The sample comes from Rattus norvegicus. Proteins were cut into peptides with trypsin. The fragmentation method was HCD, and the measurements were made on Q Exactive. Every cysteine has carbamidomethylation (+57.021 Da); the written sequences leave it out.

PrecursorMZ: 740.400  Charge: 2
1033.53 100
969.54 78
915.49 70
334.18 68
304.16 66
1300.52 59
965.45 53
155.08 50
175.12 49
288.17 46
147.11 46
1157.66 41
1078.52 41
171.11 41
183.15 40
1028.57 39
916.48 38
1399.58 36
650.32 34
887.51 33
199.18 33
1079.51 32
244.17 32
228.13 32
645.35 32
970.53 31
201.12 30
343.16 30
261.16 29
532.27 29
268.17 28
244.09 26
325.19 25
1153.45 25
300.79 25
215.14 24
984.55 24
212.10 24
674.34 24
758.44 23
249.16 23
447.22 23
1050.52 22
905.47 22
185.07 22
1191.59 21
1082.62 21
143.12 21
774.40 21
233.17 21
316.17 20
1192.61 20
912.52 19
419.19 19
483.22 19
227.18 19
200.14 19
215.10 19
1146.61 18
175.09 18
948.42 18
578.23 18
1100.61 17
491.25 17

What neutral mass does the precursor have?
The neutral mass is 1478.785 Da, from (m/z − 1.00728) × 2.

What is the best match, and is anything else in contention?
IGYLGAM(+15.99)LLLDER
Assignment confidence: very high

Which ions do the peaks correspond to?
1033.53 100 y9
969.54 78 y9-CH4SO
915.49 70 unassigned
334.18 68 b3
304.16 66 y2
1300.52 59 unassigned
965.45 53 unassigned
155.08 50 unassigned
175.12 49 y1
288.17 46 unassigned
147.11 46 unassigned
1157.66 41 unassigned
1078.52 41 unassigned
171.11 41 b2
183.15 40 unassigned
1028.57 39 unassigned
916.48 38 unassigned
1399.58 36 unassigned
650.32 34 unassigned
887.51 33 unassigned
199.18 33 unassigned
1079.51 32 unassigned
244.17 32 unassigned
228.13 32 unassigned
645.35 32 y5
970.53 31 unassigned
201.12 30 unassigned
343.16 30 unassigned
261.16 29 unassigned
532.27 29 y4
268.17 28 unassigned
244.09 26 unassigned
325.19 25 unassigned
1153.45 25 unassigned
300.79 25 unassigned
215.14 24 unassigned
984.55 24 unassigned
212.10 24 unassigned
674.34 24 unassigned
758.44 23 y6
249.16 23 unassigned
447.22 23 unassigned
1050.52 22 unassigned
905.47 22 y7
185.07 22 unassigned
1191.59 21 unassigned
1082.62 21 y10-CH4SO
143.12 21 a2
774.40 21 unassigned
233.17 21 unassigned
316.17 20 b3-H2O
1192.61 20 unassigned
912.52 19 y8-CH4SO
419.19 19 y3
483.22 19 unassigned
227.18 19 unassigned
200.14 19 unassigned
215.10 19 unassigned
1146.61 18 y10
175.09 18 unassigned
948.42 18 unassigned
578.23 18 unassigned
1100.61 17 unassigned
491.25 17 unassigned
Apparently also in the isolation window: GHLDNISNNLLIGAINIENGK/3 at m/z 740.40, with y1 (147.11) | y4 (447.22) | b6 (650.32) | y9 (915.49) | y10 (1028.57) | b10 (1078.52)